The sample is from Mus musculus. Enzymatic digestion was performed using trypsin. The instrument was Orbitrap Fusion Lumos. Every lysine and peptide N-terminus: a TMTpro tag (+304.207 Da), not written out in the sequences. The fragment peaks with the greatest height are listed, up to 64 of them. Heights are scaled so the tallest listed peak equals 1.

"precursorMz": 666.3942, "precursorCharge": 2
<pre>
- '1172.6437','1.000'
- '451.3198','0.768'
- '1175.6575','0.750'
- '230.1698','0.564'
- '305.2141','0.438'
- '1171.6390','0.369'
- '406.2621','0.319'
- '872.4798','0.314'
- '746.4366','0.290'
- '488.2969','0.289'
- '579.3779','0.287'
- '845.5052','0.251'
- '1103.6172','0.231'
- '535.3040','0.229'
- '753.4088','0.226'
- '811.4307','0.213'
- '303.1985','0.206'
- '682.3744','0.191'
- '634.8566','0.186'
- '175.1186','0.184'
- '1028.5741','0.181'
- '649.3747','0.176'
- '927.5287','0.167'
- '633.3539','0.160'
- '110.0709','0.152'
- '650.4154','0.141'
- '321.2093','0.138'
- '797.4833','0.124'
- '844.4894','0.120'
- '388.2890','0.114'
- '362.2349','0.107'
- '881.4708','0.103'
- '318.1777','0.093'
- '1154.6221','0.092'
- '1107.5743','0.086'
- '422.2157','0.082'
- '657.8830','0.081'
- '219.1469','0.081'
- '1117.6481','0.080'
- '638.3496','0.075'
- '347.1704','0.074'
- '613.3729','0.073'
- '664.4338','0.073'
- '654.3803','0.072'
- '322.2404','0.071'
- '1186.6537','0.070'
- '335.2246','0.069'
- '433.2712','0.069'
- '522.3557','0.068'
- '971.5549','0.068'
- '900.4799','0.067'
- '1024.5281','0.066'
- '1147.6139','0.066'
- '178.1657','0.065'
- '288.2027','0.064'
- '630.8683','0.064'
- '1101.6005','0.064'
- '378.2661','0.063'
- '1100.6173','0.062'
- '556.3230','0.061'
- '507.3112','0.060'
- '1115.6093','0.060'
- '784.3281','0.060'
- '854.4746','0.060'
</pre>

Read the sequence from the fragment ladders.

The precursor ion (m/z 666.3942, charge 2+) has a neutral mass of 1330.774 Da.

Starting from water plus a proton (19.018), the y series reads from the C-terminus:
y1 451.3198: +432.3020 = K(+304.21)
y2 522.3557: +71.0359 = A
y3 579.3779: +57.0222 = G
y4 650.4154: +71.0375 = A
y5 797.4833: +147.0679 = F
What remains between the final y ion and the whole peptide (MH+)? 534.30 = a mass that would fit E + T, or M + V, after taking off the terminal +304.21

b ions, from the N-terminus, starting at a proton (1.007):
b1 406.2621: +405.2548 = T with the terminal +304.21
b2 535.3040: +129.0419 = E
b3 682.3744: +147.0704 = F
b4 753.4088: +71.0344 = A
b(n) 881.4708: +128.0620 = a mass that would fit Q, or A + G
Spacing between the final b ion and MH+ minus water: 432.30 = K(+304.21)

The sequence assigned to this spectrum is TEFAGAK, and its computed mass is 1330.774 Da.

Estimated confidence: firm
Identified fragments:
451.3198,y1
305.2141,intact tag
406.2621,b1
579.3779,y3
535.3040,b2
753.4088,b4
682.3744,b3
650.4154,y4
797.4833,y5
881.4708,b6
657.8830,parent-NH3²⁺
347.1704,int(FAGA)
654.3803,a3
522.3557,y2
378.2661,a1
507.3112,a2